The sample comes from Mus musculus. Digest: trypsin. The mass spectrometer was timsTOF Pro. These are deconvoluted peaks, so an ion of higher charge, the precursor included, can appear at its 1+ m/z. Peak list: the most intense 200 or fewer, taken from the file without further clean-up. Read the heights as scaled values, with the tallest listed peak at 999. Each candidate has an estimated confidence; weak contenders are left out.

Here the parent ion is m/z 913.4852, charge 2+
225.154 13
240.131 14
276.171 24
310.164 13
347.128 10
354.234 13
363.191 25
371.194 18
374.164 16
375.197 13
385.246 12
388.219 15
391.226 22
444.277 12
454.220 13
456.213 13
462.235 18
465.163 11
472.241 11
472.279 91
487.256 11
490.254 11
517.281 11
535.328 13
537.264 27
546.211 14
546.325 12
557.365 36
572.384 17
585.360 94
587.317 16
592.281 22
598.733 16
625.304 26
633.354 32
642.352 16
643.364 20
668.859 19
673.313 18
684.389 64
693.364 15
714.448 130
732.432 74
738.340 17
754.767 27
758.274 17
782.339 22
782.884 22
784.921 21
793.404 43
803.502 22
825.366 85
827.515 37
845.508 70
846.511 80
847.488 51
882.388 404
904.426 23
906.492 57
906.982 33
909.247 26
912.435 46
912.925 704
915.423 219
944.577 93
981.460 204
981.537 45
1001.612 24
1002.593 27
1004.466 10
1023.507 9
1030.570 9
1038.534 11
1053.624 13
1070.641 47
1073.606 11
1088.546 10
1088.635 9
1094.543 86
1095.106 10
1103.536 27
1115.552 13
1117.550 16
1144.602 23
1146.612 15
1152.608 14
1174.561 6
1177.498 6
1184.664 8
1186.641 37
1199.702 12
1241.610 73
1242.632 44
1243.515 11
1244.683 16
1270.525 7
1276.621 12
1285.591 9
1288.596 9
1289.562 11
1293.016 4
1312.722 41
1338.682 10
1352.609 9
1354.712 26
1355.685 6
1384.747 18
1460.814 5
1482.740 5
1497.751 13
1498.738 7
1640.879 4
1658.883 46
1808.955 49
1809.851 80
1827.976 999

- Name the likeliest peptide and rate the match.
  VSAK(hib)LFIVGSNSSSSTR, strong

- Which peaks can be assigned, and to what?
  240.131 → b3-H2O
276.171 → y2
472.279 → b4
537.264 → y5
546.325 → int(AK(hib)LF)
557.365 → a5
585.360 → b5
668.859 → y13-H2O 2+
732.432 → b6
738.340 → y7
784.921 → y14 2+
825.366 → y8
827.515 → b7-H2O
845.508 → b7
882.388 → y9
944.577 → b8
981.460 → y10
1001.612 → b9
1070.641 → b10-H2O
1088.635 → b10
1094.543 → y11
1184.664 → b11-H2O
1241.610 → y12
1354.712 → y13

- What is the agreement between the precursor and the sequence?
  -1.3 ppm, based on a calculated m/z of 913.4863.